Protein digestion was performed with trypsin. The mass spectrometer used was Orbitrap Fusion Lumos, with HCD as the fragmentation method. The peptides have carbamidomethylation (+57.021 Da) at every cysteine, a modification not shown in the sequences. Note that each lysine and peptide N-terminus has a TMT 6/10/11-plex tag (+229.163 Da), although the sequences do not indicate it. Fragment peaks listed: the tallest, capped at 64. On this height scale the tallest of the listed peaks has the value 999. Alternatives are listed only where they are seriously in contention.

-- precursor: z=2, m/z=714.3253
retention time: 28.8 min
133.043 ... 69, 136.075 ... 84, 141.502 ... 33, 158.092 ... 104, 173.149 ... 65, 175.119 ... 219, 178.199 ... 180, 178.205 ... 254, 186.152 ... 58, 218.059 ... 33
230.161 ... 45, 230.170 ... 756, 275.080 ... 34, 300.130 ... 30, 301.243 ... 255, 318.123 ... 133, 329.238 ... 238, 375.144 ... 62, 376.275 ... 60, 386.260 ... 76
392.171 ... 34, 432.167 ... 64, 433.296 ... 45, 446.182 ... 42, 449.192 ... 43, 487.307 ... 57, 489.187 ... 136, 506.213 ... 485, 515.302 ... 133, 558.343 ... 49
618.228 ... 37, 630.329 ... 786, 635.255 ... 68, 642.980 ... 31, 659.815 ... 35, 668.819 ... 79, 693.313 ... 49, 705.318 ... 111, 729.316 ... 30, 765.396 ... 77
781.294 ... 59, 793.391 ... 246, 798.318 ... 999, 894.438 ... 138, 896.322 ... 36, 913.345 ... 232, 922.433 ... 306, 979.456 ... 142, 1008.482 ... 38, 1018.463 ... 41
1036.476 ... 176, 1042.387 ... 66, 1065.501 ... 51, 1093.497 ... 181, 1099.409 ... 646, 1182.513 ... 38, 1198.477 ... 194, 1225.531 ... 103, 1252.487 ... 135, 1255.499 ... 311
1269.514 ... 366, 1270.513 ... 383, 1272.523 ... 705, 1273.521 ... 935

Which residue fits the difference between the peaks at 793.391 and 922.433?
Peak-to-peak difference 129.042; matches glutamate (E), residue mass 129.043.

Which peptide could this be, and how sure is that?
VGEDYEGGGCR (confidence 0.99)

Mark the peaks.
y1 +R 175.119, y3 +GC 392.171, y4 +G 449.192, y5 +G 506.213, y6 +E 635.255, y7 +Y 798.318, y8 +D 913.345, y9 +E 1042.387, y10 +G 1099.409, b1 +V 329.238, b2 +G 386.260, b3 +E 515.302, b4 +D 630.329, b5 +Y 793.391, b6 +E 922.433, b7 +G 979.456, b8 +G 1036.476, b9 +G 1093.497, y1-17 158.092, y2-17 318.123, y3-17 375.144, y4-17 432.167, y5-17 489.187, y6-17 618.228, y7-17 781.294, y8-17 896.322, b8-18 1018.463, a1 301.243, a3 487.307, a5 765.396, a6 894.438, a8 1008.482, a9 1065.501, prec-18^2 705.318, internal GC 218.059, internal GGC 275.080, imm C(cam) 133.043, imm Y 136.075, intact tag 230.170

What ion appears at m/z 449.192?
The signal at m/z 449.192 is annotated y4: the last 4 residues (GGCR), charge 1+.

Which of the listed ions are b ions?
b1, b2, b3, b4, b5, b6, b7, b8 and b9.